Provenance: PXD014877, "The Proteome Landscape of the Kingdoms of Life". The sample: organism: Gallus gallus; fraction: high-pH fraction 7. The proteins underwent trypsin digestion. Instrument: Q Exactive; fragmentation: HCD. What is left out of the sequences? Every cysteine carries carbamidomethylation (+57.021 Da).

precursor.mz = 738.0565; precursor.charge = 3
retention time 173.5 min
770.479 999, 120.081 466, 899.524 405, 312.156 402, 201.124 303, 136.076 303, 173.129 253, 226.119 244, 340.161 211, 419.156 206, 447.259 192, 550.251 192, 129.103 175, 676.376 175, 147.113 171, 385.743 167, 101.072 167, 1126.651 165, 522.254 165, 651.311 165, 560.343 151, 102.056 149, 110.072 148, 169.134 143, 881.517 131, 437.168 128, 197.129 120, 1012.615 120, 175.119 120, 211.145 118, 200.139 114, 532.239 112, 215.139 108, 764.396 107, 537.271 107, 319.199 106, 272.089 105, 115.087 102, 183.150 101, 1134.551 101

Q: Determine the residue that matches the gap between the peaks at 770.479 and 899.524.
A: The spacing of 129.045 matches glutamate (E), whose residue mass is 129.043.

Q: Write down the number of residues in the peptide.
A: 20 residues in total.

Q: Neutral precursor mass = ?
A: 2211.148 Da, which is the difference m/z − 1.00728 multiplied by 3.

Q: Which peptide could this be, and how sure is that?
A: ISDSFPVDPQNIEPLIQTAK 99%

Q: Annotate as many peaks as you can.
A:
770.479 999 y7+, 120.081 466 immonium F, 899.524 405 y8+, 312.156 402 internal PVD, 201.124 303 b2+, 136.076 303 ?, 173.129 253 a2+, 226.119 244 internal PQ, 340.161 211 internal PQN, 419.156 206 ?, 447.259 192 y4+, 550.251 192 b5+, 129.103 175 y1-H2O+, 676.376 175 ?, 147.113 171 y1+, 385.743 167 y7++, 101.072 167 immonium Q, 1126.651 165 y10+, 522.254 165 a5+, 651.311 165 internal PVDPQN, 560.343 151 y5+, 102.056 149 immonium E, 110.072 148 ?, 169.134 143 internal PV-CO, 881.517 131 y8-H2O+, 437.168 128 internal SDSF, 197.129 120 internal PV, 1012.615 120 y9+, 175.119 120 ?, 211.145 118 internal PL, 200.139 114 y2-H2O+, 532.239 112 b5-H2O+, 215.139 108 ?, 764.396 107 ?, 537.271 107 internal PVDPQ, 319.199 106 y3+, 272.089 105 ?, 115.087 102 ?, 183.150 101 internal PL-CO, 1134.551 101 ?

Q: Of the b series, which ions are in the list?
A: b2 and b5.

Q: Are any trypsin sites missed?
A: Zero missed sites.

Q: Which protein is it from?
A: T-complex protein 1 subunit epsilon (CCT5, Q5F411, Gallus gallus), residues 151 to 170.